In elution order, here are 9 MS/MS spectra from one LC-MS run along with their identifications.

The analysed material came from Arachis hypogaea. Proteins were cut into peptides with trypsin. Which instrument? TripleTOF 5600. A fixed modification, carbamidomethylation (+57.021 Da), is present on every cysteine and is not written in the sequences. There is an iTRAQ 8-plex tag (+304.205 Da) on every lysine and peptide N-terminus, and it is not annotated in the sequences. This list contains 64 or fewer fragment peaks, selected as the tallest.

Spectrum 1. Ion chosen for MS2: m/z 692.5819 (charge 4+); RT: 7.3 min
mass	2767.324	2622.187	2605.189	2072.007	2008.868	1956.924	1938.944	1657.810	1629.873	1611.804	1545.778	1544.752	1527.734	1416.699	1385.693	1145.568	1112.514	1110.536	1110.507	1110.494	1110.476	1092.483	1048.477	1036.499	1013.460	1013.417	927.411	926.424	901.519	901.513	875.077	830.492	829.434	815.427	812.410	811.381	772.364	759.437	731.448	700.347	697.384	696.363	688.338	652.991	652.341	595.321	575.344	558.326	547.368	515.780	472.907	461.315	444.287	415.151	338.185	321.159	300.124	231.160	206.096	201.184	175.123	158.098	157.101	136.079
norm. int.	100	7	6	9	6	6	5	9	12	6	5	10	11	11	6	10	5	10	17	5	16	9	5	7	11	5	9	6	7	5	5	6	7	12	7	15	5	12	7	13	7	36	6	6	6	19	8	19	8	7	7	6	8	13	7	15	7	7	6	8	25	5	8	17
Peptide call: RNPSAAEDRDQLPSDDTGTVYR - 99%
Peak annotations:
- 231.160: b1 2+
- 321.159: y2-NH3
- 338.185: y2
- 461.315: b1
- 472.907: b10 3+
- 515.780: b7 2+
- 547.368: a2
- 558.326: b2-NH3
- 595.321: y5
- 652.991: b15 3+
- 688.338: precursor-NH3 4+
- 696.363: y6
- 700.347: b10-NH3 2+
- 731.448: a4
- 759.437: b4
- 811.381: y7
- 829.434: b12 2+
- 830.492: b5
- 901.513: b6
- 926.424: y8
- 1013.460: y9
- 1036.499: b16 2+
- 1048.477: y19 2+
- 1092.483: y10-H2O
- 1110.507: y10
- 1145.568: b8
- 1416.699: b10
- 1527.734: b11-NH3
- 1544.752: b11
- 1938.944: b15-H2O
- 2072.007: b16

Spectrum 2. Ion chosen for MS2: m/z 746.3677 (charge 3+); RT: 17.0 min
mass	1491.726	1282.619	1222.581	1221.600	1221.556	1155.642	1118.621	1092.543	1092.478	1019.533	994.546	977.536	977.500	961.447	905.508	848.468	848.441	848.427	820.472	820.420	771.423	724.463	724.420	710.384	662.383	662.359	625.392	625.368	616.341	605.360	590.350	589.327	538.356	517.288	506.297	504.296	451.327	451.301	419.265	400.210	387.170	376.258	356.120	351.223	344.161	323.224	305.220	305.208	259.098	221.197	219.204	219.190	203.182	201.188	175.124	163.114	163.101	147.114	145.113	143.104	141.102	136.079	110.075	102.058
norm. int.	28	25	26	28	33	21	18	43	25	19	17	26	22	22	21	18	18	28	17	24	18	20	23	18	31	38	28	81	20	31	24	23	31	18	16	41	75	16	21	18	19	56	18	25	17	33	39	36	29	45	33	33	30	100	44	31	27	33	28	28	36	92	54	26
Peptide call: AQTGWEDEYEVSSK - 99%
Peak annotations:
- 136.079: immonium Y
- 376.258: b1
- 451.327: y1
- 538.356: y2
- 605.360: b3
- 625.392: y3
- 662.383: b4
- 724.463: y4
- 820.472: a5
- 848.468: b5
- 977.500: b6
- 1092.543: b7
- 1221.556: b8

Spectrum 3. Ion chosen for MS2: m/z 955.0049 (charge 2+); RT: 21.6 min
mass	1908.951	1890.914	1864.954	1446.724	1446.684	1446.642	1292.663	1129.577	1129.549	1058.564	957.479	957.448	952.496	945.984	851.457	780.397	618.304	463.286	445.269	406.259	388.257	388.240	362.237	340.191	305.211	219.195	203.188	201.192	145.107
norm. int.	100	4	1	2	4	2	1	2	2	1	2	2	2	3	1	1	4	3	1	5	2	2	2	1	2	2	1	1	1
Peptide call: TGPGYATPLEAMSGPR - 90%
Peak annotations:
- 305.211: intact tag
- 406.259: b1
- 445.269: b2-H2O
- 463.286: b2
- 618.304: y6
- 851.457: b6
- 945.984: precursor-H2O 2+
- 952.496: b7
- 957.479: y9
- 1129.577: y11
- 1446.724: y14

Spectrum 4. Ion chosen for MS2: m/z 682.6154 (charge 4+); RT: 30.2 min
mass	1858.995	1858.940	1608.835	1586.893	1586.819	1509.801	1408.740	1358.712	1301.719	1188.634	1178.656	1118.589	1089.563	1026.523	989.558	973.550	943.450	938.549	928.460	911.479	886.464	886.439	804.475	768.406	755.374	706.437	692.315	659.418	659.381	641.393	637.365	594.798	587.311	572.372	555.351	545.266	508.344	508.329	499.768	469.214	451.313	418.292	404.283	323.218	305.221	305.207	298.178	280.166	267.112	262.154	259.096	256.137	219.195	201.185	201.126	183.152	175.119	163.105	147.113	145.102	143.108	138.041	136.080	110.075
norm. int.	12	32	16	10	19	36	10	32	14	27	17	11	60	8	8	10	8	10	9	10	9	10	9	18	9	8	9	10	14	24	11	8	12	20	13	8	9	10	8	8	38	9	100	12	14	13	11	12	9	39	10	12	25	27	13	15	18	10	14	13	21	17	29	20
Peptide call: VPASPLSYVTTEHICGRPLGLR - 90%
Peak annotations:
- 175.119: y1
- 280.166: SPL-H2O internal
- 298.178: SPL internal
- 404.283: b1
- 555.351: y5
- 572.372: b3
- 641.393: b4-H2O
- 886.464: y15 2+
- 911.479: y8-NH3
- 938.549: b7-H2O
- 1026.523: y18-NH3 2+
- 1178.656: y10
- 1301.719: b10-H2O
- 1408.740: y12
- 1509.801: y13
- 1608.835: y14
- 1858.940: y16

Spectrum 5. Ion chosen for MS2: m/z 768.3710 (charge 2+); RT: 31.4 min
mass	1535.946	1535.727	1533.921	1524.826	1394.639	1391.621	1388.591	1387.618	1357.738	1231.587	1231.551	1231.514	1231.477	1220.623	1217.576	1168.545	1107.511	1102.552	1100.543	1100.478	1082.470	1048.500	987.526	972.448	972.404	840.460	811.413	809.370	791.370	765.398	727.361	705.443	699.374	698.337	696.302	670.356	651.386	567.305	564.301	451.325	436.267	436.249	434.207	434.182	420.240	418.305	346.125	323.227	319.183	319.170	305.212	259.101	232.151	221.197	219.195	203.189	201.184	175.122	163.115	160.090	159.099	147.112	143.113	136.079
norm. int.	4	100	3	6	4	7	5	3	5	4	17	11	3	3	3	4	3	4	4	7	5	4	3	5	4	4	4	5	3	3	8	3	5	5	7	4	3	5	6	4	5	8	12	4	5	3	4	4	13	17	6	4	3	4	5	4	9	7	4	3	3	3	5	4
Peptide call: MQYLFDDSGR - 99%
Peak annotations:
- 175.122: y1
- 305.212: intact tag
- 319.170: y3
- 434.207: y4
- 436.249: b1
- 564.301: b2
- 696.302: y6
- 699.374: a3
- 727.361: b3
- 791.370: y7-H2O
- 809.370: y7
- 840.460: b4
- 972.448: y8
- 987.526: b5
- 1082.470: y9-H2O
- 1102.552: b6
- 1217.576: b7

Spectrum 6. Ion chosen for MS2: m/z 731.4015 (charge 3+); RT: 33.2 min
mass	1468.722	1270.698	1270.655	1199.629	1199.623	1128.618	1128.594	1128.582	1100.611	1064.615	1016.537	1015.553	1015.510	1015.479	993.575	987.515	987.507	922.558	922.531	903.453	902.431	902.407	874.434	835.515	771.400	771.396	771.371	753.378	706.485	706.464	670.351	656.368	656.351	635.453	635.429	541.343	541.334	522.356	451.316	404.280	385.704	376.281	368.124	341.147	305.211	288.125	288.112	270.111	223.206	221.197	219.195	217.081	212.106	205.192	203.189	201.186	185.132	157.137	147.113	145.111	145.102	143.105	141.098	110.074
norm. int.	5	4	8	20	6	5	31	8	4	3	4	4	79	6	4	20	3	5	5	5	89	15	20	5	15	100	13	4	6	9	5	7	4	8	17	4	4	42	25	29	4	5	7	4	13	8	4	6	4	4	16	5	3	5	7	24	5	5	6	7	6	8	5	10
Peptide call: VHDDMLLAASEALAK - 99%
Peak annotations:
- 217.081: SE internal
- 305.211: intact tag
- 376.281: a1
- 404.280: b1
- 451.316: y1
- 522.356: y2
- 541.343: b2
- 635.429: y3
- 656.368: b3
- 670.351: b10-H2O 2+
- 706.485: y4
- 753.378: b4-H2O
- 771.396: b4
- 835.515: y5
- 874.434: a5
- 902.431: b5
- 922.558: y6
- 987.515: a6
- 993.575: y7
- 1015.510: b6
- 1064.615: y8
- 1128.594: b7
- 1199.629: b8
- 1270.655: b9
- 1468.722: b11-H2O

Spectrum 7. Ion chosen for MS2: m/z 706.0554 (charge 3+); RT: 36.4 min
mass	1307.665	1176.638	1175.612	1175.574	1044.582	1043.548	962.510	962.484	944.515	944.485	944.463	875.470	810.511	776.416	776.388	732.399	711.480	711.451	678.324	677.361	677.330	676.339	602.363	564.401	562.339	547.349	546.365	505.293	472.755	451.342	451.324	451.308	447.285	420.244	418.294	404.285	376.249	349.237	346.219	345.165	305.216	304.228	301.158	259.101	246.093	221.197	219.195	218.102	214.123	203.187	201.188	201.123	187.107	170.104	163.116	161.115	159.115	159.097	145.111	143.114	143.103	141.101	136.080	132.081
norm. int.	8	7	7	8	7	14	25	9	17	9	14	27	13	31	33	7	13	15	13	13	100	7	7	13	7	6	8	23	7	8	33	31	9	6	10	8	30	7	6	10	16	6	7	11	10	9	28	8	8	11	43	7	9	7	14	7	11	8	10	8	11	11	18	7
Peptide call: AEGDVVSVNMVFLK - 99%
Peak annotations:
- 376.249: b1
- 451.324: y1
- 505.293: b2
- 564.401: y2
- 677.330: b4
- 711.480: y3
- 776.416: b5
- 875.470: b6
- 944.485: b7-H2O
- 962.510: b7
- 1043.548: b8-H2O
- 1175.612: b9

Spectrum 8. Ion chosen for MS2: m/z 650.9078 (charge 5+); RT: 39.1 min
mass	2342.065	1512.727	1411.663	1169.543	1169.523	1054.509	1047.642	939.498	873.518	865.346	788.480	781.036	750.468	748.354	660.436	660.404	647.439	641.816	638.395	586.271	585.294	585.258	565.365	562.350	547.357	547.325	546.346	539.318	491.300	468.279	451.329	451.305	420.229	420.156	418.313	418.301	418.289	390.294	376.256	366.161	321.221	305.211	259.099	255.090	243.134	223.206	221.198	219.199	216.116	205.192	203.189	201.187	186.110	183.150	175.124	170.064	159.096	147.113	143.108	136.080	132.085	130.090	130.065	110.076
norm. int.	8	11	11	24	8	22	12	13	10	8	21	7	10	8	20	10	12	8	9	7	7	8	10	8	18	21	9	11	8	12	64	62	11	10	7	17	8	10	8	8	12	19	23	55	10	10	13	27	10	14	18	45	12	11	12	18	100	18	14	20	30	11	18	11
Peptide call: YAREDDDLETLERDVSEESGWK - 90%
Peak annotations:
- 468.279: b1
- 539.318: b2
- 641.816: b8 2+
- 748.354: b10-NH3 2+
- 781.036: b17 3+
- 939.498: b5
- 1054.509: b6
- 1169.543: b7
- 1411.663: b9
- 1512.727: b10

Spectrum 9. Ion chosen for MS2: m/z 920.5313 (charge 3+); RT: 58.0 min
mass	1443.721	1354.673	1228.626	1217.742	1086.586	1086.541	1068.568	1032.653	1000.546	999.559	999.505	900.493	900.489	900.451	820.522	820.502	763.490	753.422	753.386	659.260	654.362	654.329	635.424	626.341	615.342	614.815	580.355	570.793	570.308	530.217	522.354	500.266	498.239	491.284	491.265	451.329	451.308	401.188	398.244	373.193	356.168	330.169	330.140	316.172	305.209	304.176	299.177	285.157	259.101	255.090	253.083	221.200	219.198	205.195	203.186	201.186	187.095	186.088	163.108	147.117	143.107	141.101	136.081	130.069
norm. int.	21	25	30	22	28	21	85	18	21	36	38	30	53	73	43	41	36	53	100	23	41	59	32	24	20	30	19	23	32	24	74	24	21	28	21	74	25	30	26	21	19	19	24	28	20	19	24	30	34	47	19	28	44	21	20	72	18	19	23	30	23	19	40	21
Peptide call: GEYVFVSAASGAVGQLVGQLAK - 99%
Peak annotations:
- 285.157: VGQ internal
- 491.284: b2
- 522.354: y2
- 626.341: a3
- 654.329: b3
- 753.422: b4
- 763.490: y4
- 820.522: y5
- 900.489: b5
- 999.559: b6
- 1032.653: y7
- 1068.568: b7-H2O
- 1086.586: b7
- 1217.742: y9
- 1354.673: b11-H2O
- 1443.721: b12